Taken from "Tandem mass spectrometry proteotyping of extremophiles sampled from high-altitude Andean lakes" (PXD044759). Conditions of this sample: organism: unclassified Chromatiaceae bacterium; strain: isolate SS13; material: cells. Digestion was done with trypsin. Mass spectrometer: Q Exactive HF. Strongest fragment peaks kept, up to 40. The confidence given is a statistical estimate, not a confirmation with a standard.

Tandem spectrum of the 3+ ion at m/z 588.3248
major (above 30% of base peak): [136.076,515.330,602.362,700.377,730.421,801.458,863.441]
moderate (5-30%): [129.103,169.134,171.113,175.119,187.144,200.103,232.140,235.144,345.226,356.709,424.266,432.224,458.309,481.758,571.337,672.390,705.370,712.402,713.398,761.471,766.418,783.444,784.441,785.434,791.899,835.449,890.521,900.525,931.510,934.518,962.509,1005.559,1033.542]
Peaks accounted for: 136.076 is imm. Y | 171.113 is internal-VA | 175.119 is y(1) | 200.103 is internal-AQ | 232.140 is y(2) | 345.226 is y(3) | 356.709 is y(7)-H2O^2 | 424.266 is b(4) | 432.224 is b(7)^2 | 458.309 is y(4) | 481.758 is b(8)^2 | 515.330 is y(5) | 571.337 is b(5) | 602.362 is y(6) | 700.377 is b(6) | 713.398 is y(7)-NH3 | 730.421 is y(7) | 766.418 is b(14)^2 | 783.444 is y(8)-H2O | 801.458 is y(8) | 835.449 is a(7) | 863.441 is b(7) | 900.525 is y(9) | 934.518 is a(8) | 962.509 is b(8) | 1033.542 is b(9)
Top candidate: RLPGFEYVAQSGLIGR (very high, 99%)
PTMs: none
Chemical formula: C80H127N23O22
Mass error: -0.0 ppm
Intensity explained: 85%
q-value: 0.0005
Order taken from the database: R1-G4